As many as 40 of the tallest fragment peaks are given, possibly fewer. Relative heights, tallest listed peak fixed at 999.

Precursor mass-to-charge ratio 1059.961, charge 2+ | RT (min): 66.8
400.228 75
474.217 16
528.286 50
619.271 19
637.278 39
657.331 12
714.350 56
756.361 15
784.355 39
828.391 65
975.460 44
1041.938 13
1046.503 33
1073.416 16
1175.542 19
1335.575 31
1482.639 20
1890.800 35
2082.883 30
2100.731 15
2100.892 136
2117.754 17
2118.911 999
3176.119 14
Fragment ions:
400.228 y3
474.217 b5
528.286 y5
619.271 b6-H2O
637.278 b6
657.331 y6
714.350 y7
784.355 b7
828.391 y8
975.460 y9
1046.503 y10
1073.416 b9
1175.542 y11
1335.575 y12
1482.639 y13
1890.800 y17
2118.911 p
Call: LDTGSYFC[+57.0215]EAFNGEGAPQR
Certainty: 0.99
Theoretical neutral mass: 2117.9113 Da; Cleavages seen: 12 of 18; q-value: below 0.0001; Observed mass: 2117.907 Da

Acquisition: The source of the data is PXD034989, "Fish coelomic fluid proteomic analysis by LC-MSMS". The protease here was trypsin. MS used: timsTOF Pro.